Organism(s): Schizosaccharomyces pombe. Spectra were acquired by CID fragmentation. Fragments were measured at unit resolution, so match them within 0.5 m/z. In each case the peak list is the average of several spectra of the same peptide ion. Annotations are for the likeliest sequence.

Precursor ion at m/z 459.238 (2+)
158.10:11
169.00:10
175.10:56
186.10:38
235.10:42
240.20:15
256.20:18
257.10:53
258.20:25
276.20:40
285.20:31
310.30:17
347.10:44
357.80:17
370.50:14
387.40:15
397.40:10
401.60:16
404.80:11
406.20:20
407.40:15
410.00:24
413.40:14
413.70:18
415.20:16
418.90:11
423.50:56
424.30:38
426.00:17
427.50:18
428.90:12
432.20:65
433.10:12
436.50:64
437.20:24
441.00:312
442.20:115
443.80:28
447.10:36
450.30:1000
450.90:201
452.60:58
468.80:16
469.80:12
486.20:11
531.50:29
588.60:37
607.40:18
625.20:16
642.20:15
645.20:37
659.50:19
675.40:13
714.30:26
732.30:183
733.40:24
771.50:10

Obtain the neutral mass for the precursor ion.
Take the m/z, subtract 1.00728, multiply what remains by 2, and you get 916.461 Da.

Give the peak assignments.
276.20 is y2 +EK | 432.20 is y4 +GV | 645.20 is y6 +NV | 732.30 is y7 +S | 186.10 is b2 +AN | 714.30 is y7-H2O | 450.30 is precursor-H2O²⁺ | 433.10 is y4 13C | 733.40 is y7 13C

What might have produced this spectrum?
ANSNVGVEK [0.99]

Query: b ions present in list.
b2.